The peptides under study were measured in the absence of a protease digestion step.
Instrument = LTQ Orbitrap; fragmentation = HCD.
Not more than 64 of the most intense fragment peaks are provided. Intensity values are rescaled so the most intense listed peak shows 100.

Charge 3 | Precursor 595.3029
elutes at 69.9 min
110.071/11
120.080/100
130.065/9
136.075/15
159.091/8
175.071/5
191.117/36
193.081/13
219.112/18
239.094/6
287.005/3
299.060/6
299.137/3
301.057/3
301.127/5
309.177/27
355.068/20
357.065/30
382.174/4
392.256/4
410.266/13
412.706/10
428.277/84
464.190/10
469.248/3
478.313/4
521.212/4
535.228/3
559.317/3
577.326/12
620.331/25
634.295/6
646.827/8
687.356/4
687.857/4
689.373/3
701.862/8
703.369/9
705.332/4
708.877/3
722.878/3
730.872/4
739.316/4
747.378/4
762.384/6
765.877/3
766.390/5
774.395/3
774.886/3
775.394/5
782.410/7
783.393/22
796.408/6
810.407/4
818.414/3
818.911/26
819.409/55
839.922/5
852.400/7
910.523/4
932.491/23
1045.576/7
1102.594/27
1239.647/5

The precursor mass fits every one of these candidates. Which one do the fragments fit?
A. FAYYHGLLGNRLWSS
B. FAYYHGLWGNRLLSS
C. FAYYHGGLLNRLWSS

Select A (FAYYHGLLGNRLWSS). Match counts for b and y ions: 19 for A, 16 for B and 16 for C.

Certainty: high, 99%
Fragment annotation: [(193.08, "y2"), (762.38, "y6"), (819.41, "y7"), (932.49, "y8"), (1045.58, "y9"), (1102.59, "y10"), (1239.65, "y11"), (620.33, "y11(2+)"), (701.86, "y12(2+)"), (783.39, "y13(2+)"), (818.91, "y14(2+)"), (219.11, "b2"), (382.17, "b3"), (739.32, "b6"), (852.40, "b7"), (646.83, "b11(2+)"), (703.37, "b12(2+)"), (796.41, "b13(2+)"), (839.92, "b14(2+)"), (175.07, "y2-H2O"), (774.40, "y13-H2O(2+)"), (774.89, "y13-NH3(2+)"), (191.12, "a2"), (301.13, "int. YH"), (464.19, "int. YYH"), (521.21, "int. YYHG"), (535.23, "int. AYYH"), (110.07, "imm H"), (120.08, "imm F"), (136.08, "imm Y"), (159.09, "imm W"), (775.39, "y13-NH3(2+) M+1")]